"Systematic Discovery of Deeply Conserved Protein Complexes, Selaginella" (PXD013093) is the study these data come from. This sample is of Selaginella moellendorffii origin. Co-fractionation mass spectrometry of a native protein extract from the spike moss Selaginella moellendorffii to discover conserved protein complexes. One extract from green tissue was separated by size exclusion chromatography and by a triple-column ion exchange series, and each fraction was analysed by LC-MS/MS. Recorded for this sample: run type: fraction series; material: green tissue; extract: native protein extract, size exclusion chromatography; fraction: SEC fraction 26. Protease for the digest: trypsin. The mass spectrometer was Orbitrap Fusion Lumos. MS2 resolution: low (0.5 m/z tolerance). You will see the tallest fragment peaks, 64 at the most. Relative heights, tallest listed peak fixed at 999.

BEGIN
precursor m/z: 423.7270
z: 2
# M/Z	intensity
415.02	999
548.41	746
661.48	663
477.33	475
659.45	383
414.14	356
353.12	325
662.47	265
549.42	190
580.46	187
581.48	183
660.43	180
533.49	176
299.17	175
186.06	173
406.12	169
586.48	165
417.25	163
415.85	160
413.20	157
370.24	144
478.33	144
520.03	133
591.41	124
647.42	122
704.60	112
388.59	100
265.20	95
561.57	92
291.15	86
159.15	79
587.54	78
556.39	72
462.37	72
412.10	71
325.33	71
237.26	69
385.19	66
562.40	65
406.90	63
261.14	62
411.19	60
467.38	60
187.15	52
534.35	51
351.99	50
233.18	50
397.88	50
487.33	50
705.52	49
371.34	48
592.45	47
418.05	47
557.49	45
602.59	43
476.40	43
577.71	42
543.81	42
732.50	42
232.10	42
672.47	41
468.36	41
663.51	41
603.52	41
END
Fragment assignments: 159.15 (imm W), 186.06 (b2), 291.15 (y3), 299.17 (b3), 370.24 (b4), 371.34 (b4 isotope), 388.59 (y7++), 415.02 (parent-H2O++), 477.33 (y4), 478.33 (y4 isotope), 548.41 (y5), 549.42 (y5 isotope), 556.39 (b5), 661.48 (y6), 662.47 (y6 isotope)
Proposed peptide: ANLAWSGK
Probability: 99%
Modifications: none
Monoisotopic mass: 845.4396 Da
Precursor error: -0.1 ppm
Cleavages seen: 5 of 7
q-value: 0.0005
Protein: Phosphoserine aminotransferase (SELMODRAFT_133092, D8T6I5)
Neutral mass: 845.439 Da